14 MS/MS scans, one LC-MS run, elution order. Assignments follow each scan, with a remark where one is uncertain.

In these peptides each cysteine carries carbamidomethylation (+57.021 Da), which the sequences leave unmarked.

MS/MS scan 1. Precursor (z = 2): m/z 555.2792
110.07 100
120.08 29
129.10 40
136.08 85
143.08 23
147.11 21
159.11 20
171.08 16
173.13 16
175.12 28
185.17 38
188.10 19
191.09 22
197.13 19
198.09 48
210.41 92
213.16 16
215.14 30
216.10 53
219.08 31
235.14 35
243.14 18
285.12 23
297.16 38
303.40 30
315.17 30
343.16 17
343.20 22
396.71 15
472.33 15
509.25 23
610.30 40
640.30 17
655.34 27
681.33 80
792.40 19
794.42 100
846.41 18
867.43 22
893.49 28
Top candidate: SMVHGVLTHE (prob. 60%); else LENIDYNTK (prob. 5%)
Another sequence also explains some of the peaks.
Ions assigned, taking the likeliest candidate:
110.07 100 Imm-H
120.08 29 none
129.10 40 none
136.08 85 none
143.08 23 none
147.11 21 none
159.11 20 none
171.08 16 none
173.13 16 none
175.12 28 none
185.17 38 none
188.10 19 none
191.09 22 a2
197.13 19 none
198.09 48 none
210.41 92 none
213.16 16 none
215.14 30 none
216.10 53 none
219.08 31 b2
235.14 35 none
243.14 18 none
285.12 23 y2
297.16 38 none
303.40 30 none
315.17 30 none
343.16 17 none
343.20 22 none
396.71 15 y7 2+
472.33 15 none
509.25 23 none
610.30 40 none
640.30 17 none
655.34 27 y6
681.33 80 none
792.40 19 y7
794.42 100 none
846.41 18 none
867.43 22 none
893.49 28 none

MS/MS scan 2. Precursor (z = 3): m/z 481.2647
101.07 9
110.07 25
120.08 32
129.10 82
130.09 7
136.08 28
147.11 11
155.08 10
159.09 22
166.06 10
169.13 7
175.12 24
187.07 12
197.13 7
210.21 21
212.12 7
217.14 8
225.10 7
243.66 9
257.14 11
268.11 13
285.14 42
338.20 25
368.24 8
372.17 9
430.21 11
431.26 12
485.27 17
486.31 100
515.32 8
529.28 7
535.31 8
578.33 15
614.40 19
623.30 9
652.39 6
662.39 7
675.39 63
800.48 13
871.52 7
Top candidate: FHSPTAWKPTIR with an M+1 precursor (prob. 99%)
Share of listed intensity explained: 45%
Cleavages seen: 7 of 11
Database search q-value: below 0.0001
Ions assigned:
101.07 9 none
110.07 25 Imm-H
120.08 32 Imm-F
129.10 82 none
130.09 7 none
136.08 28 none
147.11 11 none
155.08 10 none
159.09 22 Imm-W
166.06 10 none
169.13 7 none
175.12 24 y1
187.07 12 none
197.13 7 none
210.21 21 none
212.12 7 none
217.14 8 none
225.10 7 int HS
243.66 9 y4 2+
257.14 11 a2
268.11 13 none
285.14 42 b2
338.20 25 none
368.24 8 none
372.17 9 b3
430.21 11 none
431.26 12 none
485.27 17 none
486.31 100 y4
515.32 8 none
529.28 7 none
535.31 8 y9 2+
578.33 15 none
614.40 19 y5
623.30 9 b6-H2O
652.39 6 none
662.39 7 none
675.39 63 none
800.48 13 y6
871.52 7 y7

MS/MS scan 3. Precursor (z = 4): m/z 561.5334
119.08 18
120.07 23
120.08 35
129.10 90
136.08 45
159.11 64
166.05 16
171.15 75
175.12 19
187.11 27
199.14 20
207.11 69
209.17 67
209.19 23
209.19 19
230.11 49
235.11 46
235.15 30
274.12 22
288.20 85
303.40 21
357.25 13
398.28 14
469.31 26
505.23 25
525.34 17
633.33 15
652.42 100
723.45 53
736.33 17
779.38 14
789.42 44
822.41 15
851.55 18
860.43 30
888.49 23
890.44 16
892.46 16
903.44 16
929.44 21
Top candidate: VVSVAETQKDESFFEKNER with an M+1 precursor (prob. 60%)
Ions assigned:
119.08 18 none
120.07 23 none
120.08 35 Imm-F
129.10 90 none
136.08 45 none
159.11 64 none
166.05 16 none
171.15 75 a2
175.12 19 y1
187.11 27 none
199.14 20 b2
207.11 69 none
209.17 67 none
209.19 23 none
209.19 19 none
230.11 49 none
235.11 46 none
235.15 30 none
274.12 22 none
288.20 85 none
303.40 21 none
357.25 13 none
398.28 14 none
469.31 26 none
505.23 25 none
525.34 17 none
633.33 15 none
652.42 100 none
723.45 53 none
736.33 17 none
779.38 14 none
789.42 44 none
822.41 15 y6
851.55 18 none
860.43 30 none
888.49 23 none
890.44 16 none
892.46 16 none
903.44 16 none
929.44 21 y15 2+

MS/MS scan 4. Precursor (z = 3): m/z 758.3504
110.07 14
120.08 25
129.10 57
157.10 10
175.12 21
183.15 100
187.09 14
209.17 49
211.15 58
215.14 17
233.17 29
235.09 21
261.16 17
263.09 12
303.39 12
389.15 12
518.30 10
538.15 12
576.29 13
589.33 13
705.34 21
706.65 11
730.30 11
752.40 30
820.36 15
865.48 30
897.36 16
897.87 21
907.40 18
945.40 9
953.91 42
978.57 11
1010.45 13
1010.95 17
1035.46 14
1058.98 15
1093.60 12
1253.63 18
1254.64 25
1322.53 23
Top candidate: GVPIINGYHGDDQSDECLQR (prob. 99%)
Share of listed intensity explained: 39%
Cleavages seen: 12 of 19
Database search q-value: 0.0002
Ions assigned:
110.07 14 Imm-H
120.08 25 none
129.10 57 a2
157.10 10 b2
175.12 21 y1
183.15 100 none
187.09 14 none
209.17 49 none
211.15 58 none
215.14 17 none
233.17 29 none
235.09 21 none
261.16 17 none
263.09 12 none
303.39 12 none
389.15 12 none
518.30 10 none
538.15 12 none
576.29 13 y4
589.33 13 none
705.34 21 y5
706.65 11 none
730.30 11 y12 2+
752.40 30 none
820.36 15 y6
865.48 30 none
897.36 16 y15 2+
897.87 21 y15 2+ isotope
907.40 18 y7
945.40 9 y16-NH3 2+
953.91 42 y16 2+
978.57 11 none
1010.45 13 y17 2+
1010.95 17 y17 2+ isotope
1035.46 14 y8
1058.98 15 y18 2+
1093.60 12 none
1253.63 18 none
1254.64 25 none
1322.53 23 y11

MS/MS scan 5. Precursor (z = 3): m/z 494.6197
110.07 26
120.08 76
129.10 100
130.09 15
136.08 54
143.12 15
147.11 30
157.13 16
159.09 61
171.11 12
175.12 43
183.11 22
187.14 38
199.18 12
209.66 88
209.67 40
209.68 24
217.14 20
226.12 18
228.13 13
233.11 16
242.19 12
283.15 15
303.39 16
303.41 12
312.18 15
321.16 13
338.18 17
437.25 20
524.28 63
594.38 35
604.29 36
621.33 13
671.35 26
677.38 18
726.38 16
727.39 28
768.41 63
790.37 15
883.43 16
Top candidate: LNKLKDPFSVYR with an M+2 precursor (prob. 99%)
Share of listed intensity explained: 34%
Cleavages seen: 8 of 11
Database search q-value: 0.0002
Ions assigned:
110.07 26 none
120.08 76 Imm-F
129.10 100 none
130.09 15 none
136.08 54 Imm-Y
143.12 15 none
147.11 30 none
157.13 16 none
159.09 61 none
171.11 12 none
175.12 43 y1
183.11 22 none
187.14 38 none
199.18 12 none
209.66 88 none
209.67 40 none
209.68 24 none
217.14 20 none
226.12 18 none
228.13 13 b2
233.11 16 none
242.19 12 none
283.15 15 none
303.39 16 none
303.41 12 none
312.18 15 none
321.16 13 y2-NH3
338.18 17 y2
437.25 20 y3
524.28 63 y4
594.38 35 none
604.29 36 none
621.33 13 none
671.35 26 y5
677.38 18 none
726.38 16 none
727.39 28 none
768.41 63 y6
790.37 15 none
883.43 16 y7

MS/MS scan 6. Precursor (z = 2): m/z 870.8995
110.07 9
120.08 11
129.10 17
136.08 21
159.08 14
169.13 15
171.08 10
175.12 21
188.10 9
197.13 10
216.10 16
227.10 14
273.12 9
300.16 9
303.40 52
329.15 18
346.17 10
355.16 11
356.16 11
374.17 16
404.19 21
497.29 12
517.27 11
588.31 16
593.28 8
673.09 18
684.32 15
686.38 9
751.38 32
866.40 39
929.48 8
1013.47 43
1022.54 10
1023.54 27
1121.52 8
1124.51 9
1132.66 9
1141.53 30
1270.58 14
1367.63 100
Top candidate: ASNTPEQFDYAINDR (prob. 99%)
Share of listed intensity explained: 66%
Cleavages seen: 12 of 14
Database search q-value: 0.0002
Ions assigned:
110.07 9 none
120.08 11 Imm-F
129.10 17 none
136.08 21 Imm-Y
159.08 14 b2
169.13 15 none
171.08 10 none
175.12 21 y1
188.10 9 int NT-CO
197.13 10 none
216.10 16 int NT
227.10 14 int PE
273.12 9 b3
300.16 9 none
303.40 52 none
329.15 18 none
346.17 10 a4
355.16 11 int PEQ
356.16 11 b4-H2O
374.17 16 b4
404.19 21 y3
497.29 12 none
517.27 11 y4
588.31 16 y5
593.28 8 none
673.09 18 none
684.32 15 y11 2+
686.38 9 none
751.38 32 y6
866.40 39 y7
929.48 8 none
1013.47 43 y8
1022.54 10 none
1023.54 27 none
1121.52 8 none
1124.51 9 y9-NH3
1132.66 9 none
1141.53 30 y9
1270.58 14 y10
1367.63 100 y11

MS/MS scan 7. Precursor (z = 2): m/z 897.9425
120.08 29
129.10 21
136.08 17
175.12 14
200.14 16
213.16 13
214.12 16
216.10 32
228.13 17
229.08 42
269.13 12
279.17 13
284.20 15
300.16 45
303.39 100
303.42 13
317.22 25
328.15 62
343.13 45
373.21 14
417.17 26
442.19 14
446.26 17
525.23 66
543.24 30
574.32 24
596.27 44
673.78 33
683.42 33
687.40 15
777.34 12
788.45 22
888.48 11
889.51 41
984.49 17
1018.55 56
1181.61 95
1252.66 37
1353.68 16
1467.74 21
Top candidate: [+27.9949]-EAVNTAYETTLQEGLK (prob. 90%)
Share of listed intensity explained: 65%
Cleavages seen: 12 of 15
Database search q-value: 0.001
Ions assigned:
120.08 29 none
129.10 21 y1-H2O
136.08 17 Imm-Y
175.12 14 none
200.14 16 none
213.16 13 none
214.12 16 int VN
216.10 32 int NT
228.13 17 none
229.08 42 b2
269.13 12 none
279.17 13 none
284.20 15 none
300.16 45 a3
303.39 100 none
303.42 13 none
317.22 25 y3
328.15 62 b3
343.13 45 none
373.21 14 none
417.17 26 none
442.19 14 b4
446.26 17 y4
525.23 66 b5-H2O
543.24 30 b5
574.32 24 y5
596.27 44 b6-H2O
673.78 33 none
683.42 33 none
687.40 15 y6
777.34 12 b7
788.45 22 y7
888.48 11 none
889.51 41 y8
984.49 17 none
1018.55 56 y9
1181.61 95 y10
1252.66 37 y11
1353.68 16 y12
1467.74 21 y13

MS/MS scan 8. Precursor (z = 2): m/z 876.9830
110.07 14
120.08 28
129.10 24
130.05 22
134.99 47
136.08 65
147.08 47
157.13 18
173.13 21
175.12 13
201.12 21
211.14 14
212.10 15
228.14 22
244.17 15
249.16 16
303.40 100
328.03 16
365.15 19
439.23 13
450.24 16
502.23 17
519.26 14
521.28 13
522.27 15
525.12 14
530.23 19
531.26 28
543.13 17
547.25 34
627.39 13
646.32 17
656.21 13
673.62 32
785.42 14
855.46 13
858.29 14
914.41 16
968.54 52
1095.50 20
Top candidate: KGLVDDLNLPNAGVTVQ (prob. 60%)
Ions assigned:
110.07 14 none
120.08 28 none
129.10 24 none
130.05 22 y1-NH3
134.99 47 none
136.08 65 none
147.08 47 y1
157.13 18 none
173.13 21 none
175.12 13 none
201.12 21 none
211.14 14 none
212.10 15 none
228.14 22 y2-H2O
244.17 15 none
249.16 16 none
303.40 100 none
328.03 16 none
365.15 19 none
439.23 13 none
450.24 16 none
502.23 17 none
519.26 14 none
521.28 13 none
522.27 15 none
525.12 14 none
530.23 19 none
531.26 28 none
543.13 17 none
547.25 34 none
627.39 13 none
646.32 17 none
656.21 13 none
673.62 32 none
785.42 14 y8
855.46 13 b8
858.29 14 none
914.41 16 none
968.54 52 b9
1095.50 20 none

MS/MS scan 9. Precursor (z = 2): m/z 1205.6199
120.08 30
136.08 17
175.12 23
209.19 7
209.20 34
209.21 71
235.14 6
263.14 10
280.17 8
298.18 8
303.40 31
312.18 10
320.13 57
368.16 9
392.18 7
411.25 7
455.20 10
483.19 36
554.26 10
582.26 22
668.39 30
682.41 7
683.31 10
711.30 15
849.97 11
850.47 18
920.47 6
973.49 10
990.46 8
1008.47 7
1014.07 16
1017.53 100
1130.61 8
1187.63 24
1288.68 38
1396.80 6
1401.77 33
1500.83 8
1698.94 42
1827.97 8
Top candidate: DGFYVEPTVITGLPHDASVVHR with an M+1 precursor (prob. 99%)
Share of listed intensity explained: 78%
Cleavages seen: 15 of 21
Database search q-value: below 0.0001
Ions assigned:
120.08 30 Imm-F
136.08 17 Imm-Y
175.12 23 y1
209.19 7 none
209.20 34 none
209.21 71 none
235.14 6 int YV-CO
263.14 10 int YV
280.17 8 int PTV-H2O
298.18 8 int PTV
303.40 31 none
312.18 10 y2
320.13 57 b3
368.16 9 int GFY
392.18 7 int YVE
411.25 7 y3
455.20 10 a4
483.19 36 b4
554.26 10 a5
582.26 22 b5
668.39 30 y6
682.41 7 none
683.31 10 a6
711.30 15 b6
849.97 11 y16 2+
850.47 18 y16 2+ isotope
920.47 6 y8
973.49 10 none
990.46 8 b9-H2O
1008.47 7 b9
1014.07 16 none
1017.53 100 y9
1130.61 8 y10
1187.63 24 y11
1288.68 38 y12
1396.80 6 none
1401.77 33 y13
1500.83 8 y14
1698.94 42 y16
1827.97 8 y17

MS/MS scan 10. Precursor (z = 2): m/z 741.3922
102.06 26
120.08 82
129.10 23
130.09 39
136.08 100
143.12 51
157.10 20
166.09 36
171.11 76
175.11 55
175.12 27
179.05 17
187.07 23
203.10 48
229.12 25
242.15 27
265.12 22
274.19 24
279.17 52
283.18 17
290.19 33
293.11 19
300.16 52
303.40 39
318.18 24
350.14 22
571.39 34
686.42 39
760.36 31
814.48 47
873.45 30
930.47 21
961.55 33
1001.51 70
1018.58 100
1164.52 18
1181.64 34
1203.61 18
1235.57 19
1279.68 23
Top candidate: TTPGKQYGEIGALF (prob. 45%)
Ions assigned:
102.06 26 Imm-E
120.08 82 Imm-F
129.10 23 none
130.09 39 none
136.08 100 Imm-Y
143.12 51 none
157.10 20 none
166.09 36 y1
171.11 76 none
175.11 55 a2
175.12 27 none
179.05 17 none
187.07 23 none
203.10 48 b2
229.12 25 none
242.15 27 int IGA
265.12 22 none
274.19 24 none
279.17 52 y2
283.18 17 int PGK
290.19 33 none
293.11 19 none
300.16 52 b3
303.40 39 none
318.18 24 none
350.14 22 int YGE
571.39 34 none
686.42 39 none
760.36 31 none
814.48 47 none
873.45 30 none
930.47 21 none
961.55 33 none
1001.51 70 none
1018.58 100 none
1164.52 18 none
1181.64 34 none
1203.61 18 b12
1235.57 19 none
1279.68 23 y12

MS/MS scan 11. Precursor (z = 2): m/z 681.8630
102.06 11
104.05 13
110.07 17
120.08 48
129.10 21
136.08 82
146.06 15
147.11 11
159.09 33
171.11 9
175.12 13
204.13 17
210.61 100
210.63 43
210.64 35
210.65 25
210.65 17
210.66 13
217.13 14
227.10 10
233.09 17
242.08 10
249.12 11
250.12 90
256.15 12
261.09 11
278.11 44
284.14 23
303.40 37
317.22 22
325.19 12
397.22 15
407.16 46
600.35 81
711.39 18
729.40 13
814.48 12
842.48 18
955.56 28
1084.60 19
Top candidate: NYELLEPWLGK with an M+1 precursor (prob. 99%)
Share of listed intensity explained: 58%
Cleavages seen: 8 of 10
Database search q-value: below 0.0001
Ions assigned:
102.06 11 Imm-E
104.05 13 none
110.07 17 none
120.08 48 none
129.10 21 y1-H2O
136.08 82 Imm-Y
146.06 15 none
147.11 11 y1
159.09 33 Imm-W
171.11 9 int LG
175.12 13 none
204.13 17 y2
210.61 100 none
210.63 43 none
210.64 35 none
210.65 25 none
210.65 17 none
210.66 13 none
217.13 14 none
227.10 10 int EP
233.09 17 none
242.08 10 none
249.12 11 none
250.12 90 a2
256.15 12 int PW-CO
261.09 11 b2-NH3
278.11 44 b2
284.14 23 int PW
303.40 37 none
317.22 22 y3
325.19 12 none
397.22 15 int PWL
407.16 46 b3
600.35 81 y5
711.39 18 y6-H2O
729.40 13 y6
814.48 12 none
842.48 18 y7
955.56 28 y8
1084.60 19 y9

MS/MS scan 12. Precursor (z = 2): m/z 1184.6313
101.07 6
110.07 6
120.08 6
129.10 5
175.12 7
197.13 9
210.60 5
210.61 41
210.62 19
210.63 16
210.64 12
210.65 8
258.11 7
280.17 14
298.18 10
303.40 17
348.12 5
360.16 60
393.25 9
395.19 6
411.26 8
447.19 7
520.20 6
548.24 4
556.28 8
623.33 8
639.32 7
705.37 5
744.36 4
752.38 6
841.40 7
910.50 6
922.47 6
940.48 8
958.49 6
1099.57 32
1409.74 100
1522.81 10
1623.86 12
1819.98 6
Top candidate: TSPFDPVTIPNVPLHEYVWR with an M+1 precursor (prob. 90%)
Share of listed intensity explained: 64%
Cleavages seen: 7 of 19
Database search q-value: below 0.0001
Ions assigned:
101.07 6 none
110.07 6 Imm-H
120.08 6 Imm-F
129.10 5 none
175.12 7 y1
197.13 9 int PV
210.60 5 none
210.61 41 none
210.62 19 none
210.63 16 none
210.64 12 none
210.65 8 none
258.11 7 none
280.17 14 int PVT-H2O
298.18 10 int PVT
303.40 17 none
348.12 5 none
360.16 60 int PFD
393.25 9 none
395.19 6 none
411.26 8 int PVTI
447.19 7 int SPFD
520.20 6 none
548.24 4 b5
556.28 8 int PFDPV
623.33 8 y4
639.32 7 none
705.37 5 y11 2+
744.36 4 b7
752.38 6 none
841.40 7 none
910.50 6 y15 2+
922.47 6 none
940.48 8 b9-H2O
958.49 6 b9
1099.57 32 y8
1409.74 100 y11
1522.81 10 y12
1623.86 12 y13
1819.98 6 y15

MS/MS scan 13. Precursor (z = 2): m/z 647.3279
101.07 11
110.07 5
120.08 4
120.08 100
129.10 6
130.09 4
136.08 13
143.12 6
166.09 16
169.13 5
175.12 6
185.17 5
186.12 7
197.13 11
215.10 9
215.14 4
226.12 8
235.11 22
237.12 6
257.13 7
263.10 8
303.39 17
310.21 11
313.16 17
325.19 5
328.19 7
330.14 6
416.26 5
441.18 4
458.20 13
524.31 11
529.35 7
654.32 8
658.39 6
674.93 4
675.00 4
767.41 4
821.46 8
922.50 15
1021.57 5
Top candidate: NSQQPVIVDFF (prob. 99%)
Share of listed intensity explained: 67%
Cleavages seen: 6 of 10
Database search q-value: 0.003
Ions assigned:
101.07 11 Imm-Q
110.07 5 none
120.08 4 none
120.08 100 Imm-F
129.10 6 none
130.09 4 none
136.08 13 none
143.12 6 none
166.09 16 y1
169.13 5 int PV-CO
175.12 6 none
185.17 5 none
186.12 7 none
197.13 11 int PV
215.10 9 int VD
215.14 4 none
226.12 8 int QP
235.11 22 int DF-CO
237.12 6 none
257.13 7 int QQ
263.10 8 int DF
303.39 17 none
310.21 11 int PVI
313.16 17 y2
325.19 5 int QPV
328.19 7 int IVD
330.14 6 b3
416.26 5 none
441.18 4 b4-NH3
458.20 13 b4
524.31 11 int PVIVD
529.35 7 none
654.32 8 b6
658.39 6 none
674.93 4 none
675.00 4 none
767.41 4 b7
821.46 8 none
922.50 15 none
1021.57 5 none

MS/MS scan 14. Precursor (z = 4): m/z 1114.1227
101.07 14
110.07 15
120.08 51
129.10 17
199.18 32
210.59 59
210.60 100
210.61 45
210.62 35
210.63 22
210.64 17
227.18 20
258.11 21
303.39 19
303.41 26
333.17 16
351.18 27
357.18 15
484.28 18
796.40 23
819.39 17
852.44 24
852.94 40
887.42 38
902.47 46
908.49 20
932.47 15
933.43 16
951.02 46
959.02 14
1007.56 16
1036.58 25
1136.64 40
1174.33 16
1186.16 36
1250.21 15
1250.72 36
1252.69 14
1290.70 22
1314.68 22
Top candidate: LLQEVDSFIPTPVRELDKPFLLPVENVYSIPGRGTVVTGR with an M+2 precursor (prob. 60%)
Ions assigned:
101.07 14 Imm-Q
110.07 15 none
120.08 51 Imm-F
129.10 17 none
199.18 32 a2
210.59 59 none
210.60 100 none
210.61 45 none
210.62 35 none
210.63 22 none
210.64 17 none
227.18 20 b2
258.11 21 none
303.39 19 none
303.41 26 none
333.17 16 none
351.18 27 none
357.18 15 int QEV
484.28 18 b4
796.40 23 none
819.39 17 none
852.44 24 none
852.94 40 none
887.42 38 none
902.47 46 none
908.49 20 none
932.47 15 b8
933.43 16 none
951.02 46 y18 2+
959.02 14 none
1007.56 16 y19 2+
1036.58 25 none
1136.64 40 none
1174.33 16 none
1186.16 36 y22 2+
1250.21 15 y23 2+
1250.72 36 y23 2+ isotope
1252.69 14 none
1290.70 22 none
1314.68 22 none

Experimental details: The analysed material came from Drosophila melanogaster. The digestion used trypsin. Fragmentation technique: HCD.